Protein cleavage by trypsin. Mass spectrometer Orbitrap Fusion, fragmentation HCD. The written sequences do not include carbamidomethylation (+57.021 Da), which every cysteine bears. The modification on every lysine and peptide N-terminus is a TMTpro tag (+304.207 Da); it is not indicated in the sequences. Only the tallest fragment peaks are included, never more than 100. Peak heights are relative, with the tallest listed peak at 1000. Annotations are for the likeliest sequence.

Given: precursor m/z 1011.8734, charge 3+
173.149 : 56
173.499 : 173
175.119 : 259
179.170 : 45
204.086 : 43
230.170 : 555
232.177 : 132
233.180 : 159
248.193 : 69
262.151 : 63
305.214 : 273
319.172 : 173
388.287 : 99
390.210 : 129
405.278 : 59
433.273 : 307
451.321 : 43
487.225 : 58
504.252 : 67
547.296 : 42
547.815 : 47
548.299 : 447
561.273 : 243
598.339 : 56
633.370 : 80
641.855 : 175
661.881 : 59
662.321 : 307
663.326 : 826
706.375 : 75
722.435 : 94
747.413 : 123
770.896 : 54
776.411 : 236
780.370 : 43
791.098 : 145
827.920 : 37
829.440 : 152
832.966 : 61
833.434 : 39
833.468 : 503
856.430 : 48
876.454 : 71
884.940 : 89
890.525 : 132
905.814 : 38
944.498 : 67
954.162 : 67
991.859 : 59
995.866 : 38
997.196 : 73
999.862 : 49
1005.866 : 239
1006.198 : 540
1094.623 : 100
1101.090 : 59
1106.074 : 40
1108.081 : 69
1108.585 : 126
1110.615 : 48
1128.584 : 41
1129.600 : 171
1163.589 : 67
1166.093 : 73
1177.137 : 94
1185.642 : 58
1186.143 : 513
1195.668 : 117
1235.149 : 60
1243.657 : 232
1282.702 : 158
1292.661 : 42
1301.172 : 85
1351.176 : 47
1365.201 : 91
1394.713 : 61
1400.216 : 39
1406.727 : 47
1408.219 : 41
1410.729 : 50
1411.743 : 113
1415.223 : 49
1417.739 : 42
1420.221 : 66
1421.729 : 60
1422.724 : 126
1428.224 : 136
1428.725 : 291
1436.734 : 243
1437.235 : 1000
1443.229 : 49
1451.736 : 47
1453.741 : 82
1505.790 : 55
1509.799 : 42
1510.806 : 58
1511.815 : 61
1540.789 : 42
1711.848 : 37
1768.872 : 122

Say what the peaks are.
175.12 [y1] | 262.15 [y2] | 305.21 [whole tag] | 319.17 [y3] | 390.21 [y4] | 405.28 [a1] | 433.27 [b1] | 487.23 [y5-17] | 504.25 [y5] | 547.82 [y8^2] | 548.30 [b2] | 561.27 [y6] | 598.34 [y9^2] | 633.37 [b6^2] | 641.86 [y10^2] | 661.88 [b7^2] | 662.32 [y7] | 663.33 [b3] | 706.38 [y11^2] | 722.44 [int(STKT)] | 747.41 [b9^2] | 770.90 [y12^2] | 776.41 [b4] | 791.10 [y18^3] | 827.92 [y13^2] | 829.44 [y19^3] | 833.43 [b5] | 856.43 [y14^2] | 876.45 [b11^2] | 884.94 [y15^2] | 1005.87 [precursor-18^3] | 1006.20 [precursor-17^3] | 1094.62 [y8] | 1101.09 [y16^2] | 1129.60 [y17^2] | 1177.14 [y18-18^2] | 1186.14 [y18^2] | 1195.67 [y9] | 1235.15 [y19-17^2] | 1243.66 [y19^2] | 1282.70 [y10] | 1292.66 [y20-17^2] | 1301.17 [y20^2] | 1394.71 [y11-17] | 1411.74 [y11] | 1421.73 [b20-17^2] | 1540.79 [y12] | 1711.85 [y14] | 1768.87 [y15]

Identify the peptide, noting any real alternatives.
QDDLGKGGNEESTKTGNAGSR [99%]